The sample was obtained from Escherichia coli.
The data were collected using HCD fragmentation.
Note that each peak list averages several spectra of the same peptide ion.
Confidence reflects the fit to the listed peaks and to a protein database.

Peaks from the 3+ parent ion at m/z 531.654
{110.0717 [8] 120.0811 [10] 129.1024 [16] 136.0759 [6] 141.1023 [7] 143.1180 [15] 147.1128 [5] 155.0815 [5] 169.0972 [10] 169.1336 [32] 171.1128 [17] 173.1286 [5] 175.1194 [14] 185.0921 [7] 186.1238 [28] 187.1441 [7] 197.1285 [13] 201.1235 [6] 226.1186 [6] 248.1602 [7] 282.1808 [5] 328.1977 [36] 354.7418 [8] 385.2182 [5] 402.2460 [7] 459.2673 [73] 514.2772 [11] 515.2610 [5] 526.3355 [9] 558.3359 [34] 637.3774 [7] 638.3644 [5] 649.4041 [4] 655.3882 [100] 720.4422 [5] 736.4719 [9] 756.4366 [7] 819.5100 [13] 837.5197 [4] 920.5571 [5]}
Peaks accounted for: 175.1194 y1; 402.2460 y4; 459.2673 y5; 558.3359 y6; 655.3882 y7; 328.1977 y7++; 756.4366 y8; 171.1128 b2; 526.3355 b5; 736.4719 b7; 837.5197 b8; 385.2182 y4-NH3; 638.3644 y7-NH3; 819.5100 b8-H2O; 920.5571 b9-H2O; 143.1180 a2; 155.0815 GP internal; 169.1336 PV-CO internal; 197.1285 PV internal
Peptide: VAIK(+57.02)GPLTTPVGGGIR
Probability: 90%
Competing matches: (+57.02)-VAIKGPLTTPVGGGIR [10%]
Mods: carbamidomethylation on K4 | Elemental formula: C71H125N21O20 | Calculated mass: 1591.9410 Da | Bond coverage: 9 of 15 | Species: Escherichia coli